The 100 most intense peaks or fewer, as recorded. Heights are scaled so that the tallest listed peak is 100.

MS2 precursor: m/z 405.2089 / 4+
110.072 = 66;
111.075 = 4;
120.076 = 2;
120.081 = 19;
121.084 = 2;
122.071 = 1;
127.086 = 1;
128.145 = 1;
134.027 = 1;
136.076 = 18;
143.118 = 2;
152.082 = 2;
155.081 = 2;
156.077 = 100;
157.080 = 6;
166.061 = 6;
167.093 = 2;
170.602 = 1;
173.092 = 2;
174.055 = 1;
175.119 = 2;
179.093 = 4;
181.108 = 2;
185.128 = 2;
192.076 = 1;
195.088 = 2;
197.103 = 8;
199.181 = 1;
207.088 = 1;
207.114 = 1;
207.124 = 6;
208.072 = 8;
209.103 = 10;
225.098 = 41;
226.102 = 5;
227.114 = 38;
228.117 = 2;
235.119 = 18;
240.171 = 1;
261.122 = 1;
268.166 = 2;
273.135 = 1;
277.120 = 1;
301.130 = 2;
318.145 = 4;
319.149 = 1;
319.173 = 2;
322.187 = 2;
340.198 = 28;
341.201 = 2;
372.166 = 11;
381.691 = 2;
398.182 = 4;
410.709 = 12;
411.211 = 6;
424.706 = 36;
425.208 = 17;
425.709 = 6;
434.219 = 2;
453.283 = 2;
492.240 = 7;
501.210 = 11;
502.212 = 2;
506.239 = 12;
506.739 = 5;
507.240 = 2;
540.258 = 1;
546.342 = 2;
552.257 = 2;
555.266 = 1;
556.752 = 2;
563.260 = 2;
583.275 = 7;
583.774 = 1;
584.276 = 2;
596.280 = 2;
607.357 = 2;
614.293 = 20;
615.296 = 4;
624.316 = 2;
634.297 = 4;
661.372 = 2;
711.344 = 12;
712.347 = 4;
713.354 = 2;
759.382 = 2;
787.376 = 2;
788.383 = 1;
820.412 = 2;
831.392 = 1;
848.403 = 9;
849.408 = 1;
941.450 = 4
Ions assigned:
156.077 y1 +H
227.114 y2 +A
340.198 y3 +L
170.602 y3 2+
453.283 y4 +L
607.357 y6 +PG
225.098 b2 +SH
372.166 b3 +F
501.210 b4 +E
614.293 b5 +L
711.344 b6 +P
848.403 b7 +H
424.706 b7 2+
506.239 b8 2+ +Y
583.275 b10 2+ +PG
209.103 y2-H2O
322.187 y3-H2O
207.088 b2-H2O
596.280 b5-H2O
197.103 a2
820.412 a7
127.086 PG-CO internal
155.081 PG internal
185.128 LA internal
207.124 PH-CO internal
235.119 PH internal
261.122 YP internal
268.166 PGL internal
273.135 HY-CO internal
277.120 FE internal
301.130 HY internal
318.145 YPG internal
398.182 PHY internal
552.257 PHYPG internal
110.072 imm H
120.081 imm F
136.076 imm Y
111.075 imm H isotope
121.084 imm F isotope
157.080 y1 isotope
226.102 b2 isotope
228.117 y2 isotope
319.149 YPG internal isotope
341.201 y3 isotope
425.208 b7 2+ isotope
425.709 b7 2+ 2nd isotope
502.212 b4 isotope
506.739 b8 2+ isotope
507.240 b8 2+ 2nd isotope
583.774 b10 2+ isotope
584.276 b10 2+ 2nd isotope
615.296 b5 isotope
712.347 b6 isotope
713.354 b6 2nd isotope
849.408 b7 isotope
Candidates:
- SHFELPHYPGLLAH (confidence 99%)
Molecular formula: C77H108N20O19 | Precursor error: -2.1 ppm | Matched intensity: 85% | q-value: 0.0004 | Organism: Homo sapiens | Cleavage: one end was not made by the enzyme

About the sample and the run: The sample comes from Homo sapiens. Conditions of this sample: material: sputum. The proteins underwent trypsin digestion. Run on Q Exactive HF.